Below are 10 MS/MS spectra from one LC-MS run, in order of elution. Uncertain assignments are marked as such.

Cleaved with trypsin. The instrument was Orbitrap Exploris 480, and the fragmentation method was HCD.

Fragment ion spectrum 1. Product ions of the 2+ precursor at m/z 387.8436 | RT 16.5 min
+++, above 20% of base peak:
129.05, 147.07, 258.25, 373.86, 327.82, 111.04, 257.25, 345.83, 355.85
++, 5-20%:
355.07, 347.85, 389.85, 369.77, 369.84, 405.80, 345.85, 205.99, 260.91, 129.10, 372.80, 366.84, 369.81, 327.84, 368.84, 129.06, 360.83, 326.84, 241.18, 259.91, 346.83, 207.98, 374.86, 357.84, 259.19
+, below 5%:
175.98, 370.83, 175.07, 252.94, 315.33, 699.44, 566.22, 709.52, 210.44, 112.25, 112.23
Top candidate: no peptide assigned
Measured neutral mass: 773.673 Da

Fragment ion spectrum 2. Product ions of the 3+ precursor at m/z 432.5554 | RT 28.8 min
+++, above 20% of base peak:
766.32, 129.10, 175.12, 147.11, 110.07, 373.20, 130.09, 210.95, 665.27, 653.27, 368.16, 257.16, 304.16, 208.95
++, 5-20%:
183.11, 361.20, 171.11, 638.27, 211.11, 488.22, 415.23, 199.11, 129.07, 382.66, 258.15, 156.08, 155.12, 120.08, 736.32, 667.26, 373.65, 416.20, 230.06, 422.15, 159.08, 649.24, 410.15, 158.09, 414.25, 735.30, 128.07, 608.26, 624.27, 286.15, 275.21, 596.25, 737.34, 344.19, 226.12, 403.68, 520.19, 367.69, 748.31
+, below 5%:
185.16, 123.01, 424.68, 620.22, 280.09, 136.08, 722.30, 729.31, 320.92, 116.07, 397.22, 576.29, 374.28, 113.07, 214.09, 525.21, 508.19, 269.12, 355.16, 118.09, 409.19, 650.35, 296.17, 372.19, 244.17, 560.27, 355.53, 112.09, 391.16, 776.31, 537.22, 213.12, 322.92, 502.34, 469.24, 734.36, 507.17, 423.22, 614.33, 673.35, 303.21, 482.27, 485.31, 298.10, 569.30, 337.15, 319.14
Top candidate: not identified
Measured neutral mass: 1294.644 Da

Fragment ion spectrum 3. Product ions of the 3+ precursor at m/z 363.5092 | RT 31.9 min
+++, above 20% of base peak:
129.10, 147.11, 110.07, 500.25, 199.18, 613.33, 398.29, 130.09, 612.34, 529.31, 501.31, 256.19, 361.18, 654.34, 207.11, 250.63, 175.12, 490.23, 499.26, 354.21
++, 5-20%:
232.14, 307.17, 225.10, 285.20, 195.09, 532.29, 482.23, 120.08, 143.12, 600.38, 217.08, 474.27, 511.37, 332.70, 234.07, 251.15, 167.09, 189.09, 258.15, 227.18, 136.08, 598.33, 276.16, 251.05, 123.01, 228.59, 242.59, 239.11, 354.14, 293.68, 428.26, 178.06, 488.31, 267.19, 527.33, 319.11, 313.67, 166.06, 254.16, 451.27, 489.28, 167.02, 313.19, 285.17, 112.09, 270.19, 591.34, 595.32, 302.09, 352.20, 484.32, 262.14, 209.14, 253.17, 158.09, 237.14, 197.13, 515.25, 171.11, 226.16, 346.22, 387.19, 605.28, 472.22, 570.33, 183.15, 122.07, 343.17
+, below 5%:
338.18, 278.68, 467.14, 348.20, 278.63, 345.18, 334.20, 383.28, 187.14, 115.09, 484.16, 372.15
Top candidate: no confident match
Measured neutral mass: 1087.506 Da

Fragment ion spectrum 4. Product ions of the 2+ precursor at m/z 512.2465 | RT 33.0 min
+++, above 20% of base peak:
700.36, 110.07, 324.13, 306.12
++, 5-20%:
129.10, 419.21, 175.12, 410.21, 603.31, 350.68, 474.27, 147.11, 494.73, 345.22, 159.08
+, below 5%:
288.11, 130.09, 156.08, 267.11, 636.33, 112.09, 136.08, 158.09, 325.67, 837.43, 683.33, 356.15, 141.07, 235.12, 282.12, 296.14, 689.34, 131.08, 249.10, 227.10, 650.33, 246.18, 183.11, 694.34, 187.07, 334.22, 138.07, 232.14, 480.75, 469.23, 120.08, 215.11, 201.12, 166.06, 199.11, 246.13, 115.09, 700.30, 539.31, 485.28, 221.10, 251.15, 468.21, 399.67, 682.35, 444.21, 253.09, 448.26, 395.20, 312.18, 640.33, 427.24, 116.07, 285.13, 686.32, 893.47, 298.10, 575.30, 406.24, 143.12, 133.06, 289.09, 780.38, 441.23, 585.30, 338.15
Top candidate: unassigned
Measured neutral mass: 1022.478 Da

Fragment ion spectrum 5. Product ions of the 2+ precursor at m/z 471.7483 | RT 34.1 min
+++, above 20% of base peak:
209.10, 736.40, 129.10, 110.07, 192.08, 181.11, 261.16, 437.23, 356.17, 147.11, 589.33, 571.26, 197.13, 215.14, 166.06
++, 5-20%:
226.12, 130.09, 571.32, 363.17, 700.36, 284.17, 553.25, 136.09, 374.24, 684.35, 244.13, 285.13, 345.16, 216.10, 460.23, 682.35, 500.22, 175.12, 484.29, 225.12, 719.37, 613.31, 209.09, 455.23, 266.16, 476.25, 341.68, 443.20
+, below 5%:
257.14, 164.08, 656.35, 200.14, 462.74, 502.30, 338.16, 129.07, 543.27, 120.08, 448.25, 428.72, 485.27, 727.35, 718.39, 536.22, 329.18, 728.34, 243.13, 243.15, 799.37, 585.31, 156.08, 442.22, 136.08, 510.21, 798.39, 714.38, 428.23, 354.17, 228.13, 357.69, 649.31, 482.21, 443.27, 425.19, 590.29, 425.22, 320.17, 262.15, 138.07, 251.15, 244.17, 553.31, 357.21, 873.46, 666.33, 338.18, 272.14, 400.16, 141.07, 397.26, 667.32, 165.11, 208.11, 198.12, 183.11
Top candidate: ELESSIHK
Estimated confidence: very high
Modified residues: none
Measured neutral mass: 941.482 Da
Ions assigned: [(147.11, "y1"), (284.17, "y2"), (397.26, "y3"), (484.29, "y4"), (571.32, "y5"), (700.36, "y6"), (243.13, "b2"), (129.10, "y1-18"), (130.09, "y1-17"), (266.16, "y2-18"), (553.31, "y5-18"), (682.35, "y6-18"), (341.68, "y6-18^2"), (225.12, "b2-18"), (354.17, "b3-18"), (215.14, "a2"), (462.74, "prec-18^2"), (110.07, "immonium H")]

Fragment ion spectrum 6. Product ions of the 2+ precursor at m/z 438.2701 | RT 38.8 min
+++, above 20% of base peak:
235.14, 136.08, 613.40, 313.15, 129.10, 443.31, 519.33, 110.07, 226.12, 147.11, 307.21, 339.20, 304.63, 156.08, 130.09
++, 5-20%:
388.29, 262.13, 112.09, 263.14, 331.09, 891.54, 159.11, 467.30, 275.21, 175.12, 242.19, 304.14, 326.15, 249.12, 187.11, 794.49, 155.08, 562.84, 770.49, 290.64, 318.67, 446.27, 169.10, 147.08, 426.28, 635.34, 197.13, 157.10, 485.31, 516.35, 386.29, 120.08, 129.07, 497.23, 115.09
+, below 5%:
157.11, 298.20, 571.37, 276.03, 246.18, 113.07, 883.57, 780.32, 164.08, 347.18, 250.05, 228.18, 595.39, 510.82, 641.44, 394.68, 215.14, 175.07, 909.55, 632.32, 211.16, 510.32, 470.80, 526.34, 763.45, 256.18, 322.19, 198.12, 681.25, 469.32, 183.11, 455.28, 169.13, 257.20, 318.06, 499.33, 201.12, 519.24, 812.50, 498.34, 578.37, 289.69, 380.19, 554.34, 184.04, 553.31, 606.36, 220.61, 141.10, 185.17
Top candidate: YVPQLKK
Estimated confidence: high
Modified residues: none
Measured neutral mass: 874.526 Da
Ions assigned: [(147.11, "y1"), (275.21, "y2"), (388.29, "y3"), (516.35, "y4"), (613.40, "y5"), (307.21, "y5^2"), (263.14, "b2"), (129.10, "y1-18"), (130.09, "y1-17"), (257.20, "y2-18"), (498.34, "y4-18"), (499.33, "y4-17"), (235.14, "a2"), (339.20, "internal PQL"), (467.30, "internal PQLK"), (136.08, "immonium Y")]

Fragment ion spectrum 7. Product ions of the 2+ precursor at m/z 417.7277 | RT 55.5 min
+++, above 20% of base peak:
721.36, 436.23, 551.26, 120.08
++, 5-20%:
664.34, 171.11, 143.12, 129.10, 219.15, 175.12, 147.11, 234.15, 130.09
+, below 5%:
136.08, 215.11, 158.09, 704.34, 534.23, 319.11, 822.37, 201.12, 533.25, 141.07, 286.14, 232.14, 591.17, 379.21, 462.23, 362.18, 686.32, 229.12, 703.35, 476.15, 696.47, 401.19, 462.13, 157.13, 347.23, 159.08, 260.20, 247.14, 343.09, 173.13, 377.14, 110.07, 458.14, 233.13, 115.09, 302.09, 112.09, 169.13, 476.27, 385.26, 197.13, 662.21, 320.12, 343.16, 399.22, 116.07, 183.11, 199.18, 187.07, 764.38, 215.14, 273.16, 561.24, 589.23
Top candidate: unidentified
Measured neutral mass: 833.441 Da

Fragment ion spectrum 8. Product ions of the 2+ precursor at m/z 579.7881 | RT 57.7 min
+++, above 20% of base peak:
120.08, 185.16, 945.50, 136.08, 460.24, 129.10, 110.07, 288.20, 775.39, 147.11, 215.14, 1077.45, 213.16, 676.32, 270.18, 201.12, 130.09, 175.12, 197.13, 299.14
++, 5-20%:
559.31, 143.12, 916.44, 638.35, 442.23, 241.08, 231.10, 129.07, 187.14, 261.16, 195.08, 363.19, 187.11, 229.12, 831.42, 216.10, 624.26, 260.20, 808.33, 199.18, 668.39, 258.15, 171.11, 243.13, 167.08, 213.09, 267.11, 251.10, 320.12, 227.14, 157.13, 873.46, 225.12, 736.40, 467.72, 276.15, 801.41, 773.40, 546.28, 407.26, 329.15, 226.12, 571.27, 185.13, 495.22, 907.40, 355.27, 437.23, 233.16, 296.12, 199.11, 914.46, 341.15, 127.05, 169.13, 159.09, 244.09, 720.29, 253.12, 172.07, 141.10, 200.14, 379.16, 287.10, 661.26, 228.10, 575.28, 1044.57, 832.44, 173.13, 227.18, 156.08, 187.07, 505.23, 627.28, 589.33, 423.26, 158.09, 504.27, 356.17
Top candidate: EIDYTNYLK
Estimated confidence: high
Modified residues: none
Measured neutral mass: 1157.562 Da
Ions assigned: [(147.11, "y1"), (260.20, "y2"), (423.26, "y3"), (638.35, "y5"), (801.41, "y6"), (916.44, "y7"), (243.13, "b2"), (129.10, "y1-18"), (130.09, "y1-17"), (225.12, "b2-18"), (215.14, "a2"), (571.27, "prec-17^2"), (136.08, "immonium Y")]
Another precursor seems to contribute: LVGIVTDGDLR, 2+, precursor 579.33. Ions: y1 175.12, b2 213.16, b3 270.18, y2 288.20, y5 575.28, y6 676.32, y7 775.39, y9 945.50, y10 1044.57

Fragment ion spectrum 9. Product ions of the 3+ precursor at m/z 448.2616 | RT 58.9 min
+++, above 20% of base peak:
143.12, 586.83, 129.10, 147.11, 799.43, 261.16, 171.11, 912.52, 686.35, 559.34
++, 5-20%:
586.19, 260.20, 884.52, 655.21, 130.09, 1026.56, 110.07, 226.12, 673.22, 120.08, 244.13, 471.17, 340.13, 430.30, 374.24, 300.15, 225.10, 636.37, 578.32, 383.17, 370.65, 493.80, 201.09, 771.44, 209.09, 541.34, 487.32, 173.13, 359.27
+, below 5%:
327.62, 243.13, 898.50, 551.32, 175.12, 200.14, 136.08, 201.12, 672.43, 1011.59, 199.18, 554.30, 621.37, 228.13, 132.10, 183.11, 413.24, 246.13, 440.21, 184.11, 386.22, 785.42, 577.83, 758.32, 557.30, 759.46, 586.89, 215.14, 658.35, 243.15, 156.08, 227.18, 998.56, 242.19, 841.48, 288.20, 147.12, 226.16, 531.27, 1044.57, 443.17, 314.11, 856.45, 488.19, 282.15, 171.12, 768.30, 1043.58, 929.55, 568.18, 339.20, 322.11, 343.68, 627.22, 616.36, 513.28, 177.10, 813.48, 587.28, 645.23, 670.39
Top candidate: AVADRLTELLNK
Estimated confidence: very high
Modified residues: none
Measured neutral mass: 1341.763 Da
Ions assigned: [(147.11, "y1"), (261.16, "y2"), (374.24, "y3"), (487.32, "y4"), (616.36, "y5"), (493.80, "y8^2"), (551.32, "y9^2"), (586.83, "y10^2"), (636.37, "y11^2"), (171.11, "b2"), (513.28, "b5"), (856.45, "b8"), (129.10, "y1-18"), (130.09, "y1-17"), (243.15, "y2-18"), (244.13, "y2-17"), (577.83, "y10-18^2"), (578.32, "y10-17^2"), (143.12, "a2")]
Another precursor seems to contribute: HSDMDSLEAVLK, 3+, precursor 448.89. Ions: b2 225.10, y2 260.20, b3 340.13, y3 359.27, y4 430.30, b4 471.17, y5 559.34, b5 586.19, y6 672.43, b6 673.22, y7 759.46

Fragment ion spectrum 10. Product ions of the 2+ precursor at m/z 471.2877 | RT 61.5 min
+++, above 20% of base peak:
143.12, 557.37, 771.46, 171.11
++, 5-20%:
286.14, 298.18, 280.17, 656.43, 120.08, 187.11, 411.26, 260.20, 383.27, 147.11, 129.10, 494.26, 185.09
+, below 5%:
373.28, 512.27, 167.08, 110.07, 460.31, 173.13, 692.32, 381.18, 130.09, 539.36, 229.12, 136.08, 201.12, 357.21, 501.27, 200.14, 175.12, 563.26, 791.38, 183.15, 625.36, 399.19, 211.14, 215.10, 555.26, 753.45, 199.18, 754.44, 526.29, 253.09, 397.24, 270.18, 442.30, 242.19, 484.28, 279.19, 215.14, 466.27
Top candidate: no confident match
Measured neutral mass: 940.561 Da